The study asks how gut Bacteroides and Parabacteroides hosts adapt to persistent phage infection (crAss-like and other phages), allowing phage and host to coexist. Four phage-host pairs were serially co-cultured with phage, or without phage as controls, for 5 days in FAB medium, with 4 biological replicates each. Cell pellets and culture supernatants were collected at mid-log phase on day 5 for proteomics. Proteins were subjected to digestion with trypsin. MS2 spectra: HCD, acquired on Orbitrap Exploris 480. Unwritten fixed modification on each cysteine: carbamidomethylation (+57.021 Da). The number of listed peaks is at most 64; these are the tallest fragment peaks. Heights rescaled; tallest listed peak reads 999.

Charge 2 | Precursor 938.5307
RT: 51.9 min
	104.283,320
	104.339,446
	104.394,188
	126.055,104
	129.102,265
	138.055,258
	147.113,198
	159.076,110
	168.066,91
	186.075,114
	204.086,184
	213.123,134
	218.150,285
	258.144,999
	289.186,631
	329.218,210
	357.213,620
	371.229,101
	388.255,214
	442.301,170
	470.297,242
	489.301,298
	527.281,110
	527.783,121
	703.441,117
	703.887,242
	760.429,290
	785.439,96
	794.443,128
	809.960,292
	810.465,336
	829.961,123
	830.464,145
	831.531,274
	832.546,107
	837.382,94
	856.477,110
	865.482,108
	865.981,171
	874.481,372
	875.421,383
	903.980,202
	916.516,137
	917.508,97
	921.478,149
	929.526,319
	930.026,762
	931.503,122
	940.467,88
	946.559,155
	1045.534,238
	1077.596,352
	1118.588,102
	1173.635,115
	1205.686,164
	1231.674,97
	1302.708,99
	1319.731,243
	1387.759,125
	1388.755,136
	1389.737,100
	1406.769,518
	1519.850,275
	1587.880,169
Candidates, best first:
- TGVVLSNKMDKTITVAAK [secure]
Mods: none
Formula: C81H146N22O26S
Monoisotopic mass: 1875.0499 Da
Precursor error: -1.6 ppm
From protein: Small ribosomal subunit protein uS17 (rpsQ, A0A3E4NMX8)
Residues: 15-32
Species: Bacteroides xylanisolvens
Neutral mass: 1875.047 Da
Order not shown by the fragments: T1-G2, T12-I13
Labelled peaks:
ion	m/z
y1 +K	147.113
y2 +A	218.150
y3 +A	289.186
y4 +V	388.255
y5 +T	489.301
y7 +TI	703.441
y8 +K	831.531
y9 +D	946.559
y10 +M	1077.596
y11 +K	1205.686
y12 +N	1319.731
y13 +S	1406.769
y13++	703.887
y14 +L	1519.850
y14++	760.429
y15++ +V	809.960
b2 +TG	159.076
b3 +V	258.144
b4 +V	357.213
b5 +L	470.297
b10	1045.534
b11 +K	1173.635
b13 +TI	1387.759
b15 +TV	1587.880
b15++	794.443
b16++ +A	829.961
b17++ +A	865.482
y1-H2O	129.102
y4-NH3	371.229
y12-NH3	1302.708
y13-H2O	1388.755
y13-NH3	1389.737
b15-H2O++	785.439
b17-H2O++	856.477
a4	329.218
a5	442.301
precursor-H2O++	929.526
precursor-NH3++	930.026
y15++ iso1	810.465
b16++ iso1	830.464
b17++ iso1	865.981